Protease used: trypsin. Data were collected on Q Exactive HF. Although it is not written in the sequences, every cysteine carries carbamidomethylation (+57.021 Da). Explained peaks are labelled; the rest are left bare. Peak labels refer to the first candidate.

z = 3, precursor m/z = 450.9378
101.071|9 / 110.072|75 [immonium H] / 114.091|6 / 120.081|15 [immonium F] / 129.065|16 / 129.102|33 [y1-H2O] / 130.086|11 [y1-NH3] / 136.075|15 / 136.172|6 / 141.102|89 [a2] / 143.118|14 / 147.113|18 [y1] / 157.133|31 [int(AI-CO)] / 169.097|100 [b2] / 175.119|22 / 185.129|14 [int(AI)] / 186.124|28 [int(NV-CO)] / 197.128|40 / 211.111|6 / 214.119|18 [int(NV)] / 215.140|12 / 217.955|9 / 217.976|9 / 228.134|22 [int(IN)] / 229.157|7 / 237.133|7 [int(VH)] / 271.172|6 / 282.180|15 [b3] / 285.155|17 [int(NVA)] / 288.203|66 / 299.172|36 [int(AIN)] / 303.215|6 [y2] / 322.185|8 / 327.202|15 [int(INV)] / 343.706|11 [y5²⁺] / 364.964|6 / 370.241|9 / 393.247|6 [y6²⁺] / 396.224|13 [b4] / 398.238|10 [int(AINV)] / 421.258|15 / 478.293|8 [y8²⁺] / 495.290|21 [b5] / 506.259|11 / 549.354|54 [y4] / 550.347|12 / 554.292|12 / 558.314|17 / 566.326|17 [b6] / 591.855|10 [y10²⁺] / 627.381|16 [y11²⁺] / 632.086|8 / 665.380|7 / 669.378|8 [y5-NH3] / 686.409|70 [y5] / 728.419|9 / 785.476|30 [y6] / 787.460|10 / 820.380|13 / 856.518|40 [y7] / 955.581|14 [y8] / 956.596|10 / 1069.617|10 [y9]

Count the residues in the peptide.
Peptide length = 12 residues.

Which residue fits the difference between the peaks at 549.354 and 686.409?
It works out to 137.055, which fits histidine (H) (residue mass 137.059).

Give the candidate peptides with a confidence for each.
- PAINVAVHVFRK 0.99